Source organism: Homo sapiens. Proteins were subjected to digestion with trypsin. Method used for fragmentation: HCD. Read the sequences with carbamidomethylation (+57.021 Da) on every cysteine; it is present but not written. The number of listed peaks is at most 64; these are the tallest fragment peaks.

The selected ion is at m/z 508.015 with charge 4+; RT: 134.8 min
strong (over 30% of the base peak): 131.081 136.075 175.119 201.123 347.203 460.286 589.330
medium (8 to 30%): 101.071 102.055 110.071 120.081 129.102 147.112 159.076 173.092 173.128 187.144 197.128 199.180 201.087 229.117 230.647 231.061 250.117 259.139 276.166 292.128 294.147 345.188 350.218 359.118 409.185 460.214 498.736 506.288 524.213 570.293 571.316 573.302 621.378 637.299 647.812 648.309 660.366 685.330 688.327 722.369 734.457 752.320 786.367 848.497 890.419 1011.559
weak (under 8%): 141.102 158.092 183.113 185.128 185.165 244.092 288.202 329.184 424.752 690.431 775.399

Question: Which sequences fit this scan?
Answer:
  SAIVHLINYQDDAELATR, 0.99

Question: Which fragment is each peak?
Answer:
mz,ion
175.119,y1
276.166,y2
347.203,y3
460.286,y4
230.647,y4++
589.330,y5
660.366,y6
775.399,y7
890.419,y8
159.076,b2
734.457,b7
848.497,b8
424.752,b8++
1011.559,b9
506.288,b9++
158.092,y1-NH3
259.139,y2-NH3
571.316,y5-H2O
131.081,a2
173.092,int AT
185.128,int AI
201.087,int AE
231.061,int DD
244.092,int QD
292.128,int YQ
350.218,int IVH
359.118,int QDD
101.071,imm. Q
102.055,imm. E
110.071,imm. H
136.075,imm. Y

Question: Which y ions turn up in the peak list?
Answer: y1, y2, y3, y4, y5, y6, y7 and y8.

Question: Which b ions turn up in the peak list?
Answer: b2, b7, b8 and b9.

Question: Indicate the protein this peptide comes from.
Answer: Junction plakoglobin (JUP, P14923), residues 125 to 142.